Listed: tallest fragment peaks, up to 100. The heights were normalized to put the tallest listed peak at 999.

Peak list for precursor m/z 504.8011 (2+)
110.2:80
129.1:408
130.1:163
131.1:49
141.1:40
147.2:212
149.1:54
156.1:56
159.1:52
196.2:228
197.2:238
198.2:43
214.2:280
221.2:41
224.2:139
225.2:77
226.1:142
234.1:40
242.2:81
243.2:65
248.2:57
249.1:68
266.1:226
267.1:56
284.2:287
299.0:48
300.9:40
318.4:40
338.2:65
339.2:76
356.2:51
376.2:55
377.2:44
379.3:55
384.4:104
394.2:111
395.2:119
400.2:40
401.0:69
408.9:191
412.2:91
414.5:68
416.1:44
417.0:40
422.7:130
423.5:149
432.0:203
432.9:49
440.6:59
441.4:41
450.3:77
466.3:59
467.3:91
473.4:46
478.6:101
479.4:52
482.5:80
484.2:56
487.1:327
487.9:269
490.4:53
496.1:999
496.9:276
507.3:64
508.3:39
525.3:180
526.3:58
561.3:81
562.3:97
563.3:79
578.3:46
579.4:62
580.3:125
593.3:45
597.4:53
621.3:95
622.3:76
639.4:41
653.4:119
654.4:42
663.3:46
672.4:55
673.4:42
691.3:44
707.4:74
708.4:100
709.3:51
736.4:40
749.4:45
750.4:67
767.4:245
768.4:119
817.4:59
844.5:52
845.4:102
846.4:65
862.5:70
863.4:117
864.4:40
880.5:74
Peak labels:
147.2 y1
284.2 y2
412.2 y3
525.3 y4
653.4 y5
767.4 y6
384.4 y6^2
880.5 y7
242.2 b2
356.2 b3
484.2 b4
597.4 b5
862.5 b7
129.1 y1-18
266.1 y2-18
394.2 y3-18
395.2 y3-17
750.4 y6-17
224.2 b2-18
338.2 b3-18
339.2 b3-17
466.3 b4-18
467.3 b4-17
579.4 b5-18
580.3 b5-17
707.4 b6-18
708.4 b6-17
844.5 b7-18
845.4 b7-17
214.2 a2
496.1 precursor-18^2
526.3 y4 isotope
654.4 y5 isotope
709.3 b6-17 isotope
768.4 y6 isotope
846.4 b7-17 isotope
First choice: QLNKLQHK
Confidence: very strong, 99%
Competing matches: none close
Modifications: none | Elemental formula: C44H77N15O12 | Monoisotopic mass: 1007.5876 Da | Error: +0.0 ppm | Explained intensity: 49% | From protein: Ribosome-associated factor Y (yfiA, P0AD51) | Residues: 84-91 | Order not shown by the fragments: none

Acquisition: The sample was obtained from Escherichia coli. Sample details: material: cell pellet; medium: Mueller-Hinton II broth; time: overnight culture. Proteolytic enzyme: trypsin. Fragmentation: HCD; instrument: Orbitrap Fusion Lumos. MS2 resolution: low (0.5 m/z tolerance).